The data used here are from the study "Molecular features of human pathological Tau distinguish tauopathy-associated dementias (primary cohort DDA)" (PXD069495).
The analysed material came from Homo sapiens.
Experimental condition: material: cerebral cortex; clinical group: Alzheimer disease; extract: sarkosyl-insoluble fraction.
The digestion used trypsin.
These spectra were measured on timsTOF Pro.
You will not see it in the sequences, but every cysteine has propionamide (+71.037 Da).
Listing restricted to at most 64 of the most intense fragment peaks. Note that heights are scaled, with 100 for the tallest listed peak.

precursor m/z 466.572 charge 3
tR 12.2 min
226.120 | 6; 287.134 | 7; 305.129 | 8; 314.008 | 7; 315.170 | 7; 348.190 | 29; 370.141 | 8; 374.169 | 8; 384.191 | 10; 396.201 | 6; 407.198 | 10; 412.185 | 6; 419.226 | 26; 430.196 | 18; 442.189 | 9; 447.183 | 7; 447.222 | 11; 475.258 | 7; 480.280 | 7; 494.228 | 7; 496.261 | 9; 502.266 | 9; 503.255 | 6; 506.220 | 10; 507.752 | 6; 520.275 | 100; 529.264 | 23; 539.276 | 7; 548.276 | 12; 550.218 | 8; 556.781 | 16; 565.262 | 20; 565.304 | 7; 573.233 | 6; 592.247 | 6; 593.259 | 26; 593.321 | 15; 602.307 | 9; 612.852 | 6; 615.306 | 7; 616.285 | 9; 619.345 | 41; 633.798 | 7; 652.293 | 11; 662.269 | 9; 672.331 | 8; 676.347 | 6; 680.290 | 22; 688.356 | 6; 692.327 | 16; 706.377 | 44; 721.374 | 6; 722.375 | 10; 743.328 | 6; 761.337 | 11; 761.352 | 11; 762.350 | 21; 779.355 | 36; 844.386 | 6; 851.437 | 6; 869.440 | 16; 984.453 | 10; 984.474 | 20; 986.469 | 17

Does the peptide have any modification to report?
No, nothing to report.

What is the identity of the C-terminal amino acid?
Lysine, symbol K.

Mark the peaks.
348.190 y3
419.226 y4
520.275 y5
619.345 y6
706.377 y7
869.440 y8
556.781 y10++
529.264 b5
692.327 b6
779.355 b7
502.266 y5-H2O
503.255 y5-NH3
688.356 y7-H2O
851.437 y8-H2O
548.276 y10-NH3++
761.352 b7-H2O
287.134 internal TAN
315.170 internal ADK
374.169 internal TANS
430.196 internal ADKD
494.228 internal KDYS

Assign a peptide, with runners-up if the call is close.
- VADKDYSVTANSK (confidence 0.99)

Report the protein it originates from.
L-lactate dehydrogenase B chain (LDHB, P07195), residues 79 to 91.

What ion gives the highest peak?
The identity of the m/z 520.275 peak is y5: the last 5 residues (TANSK), charge 1+.

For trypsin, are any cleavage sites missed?
1, namely after K4.

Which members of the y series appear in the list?
y3, y4, y5, y6, y7, y8 and y10.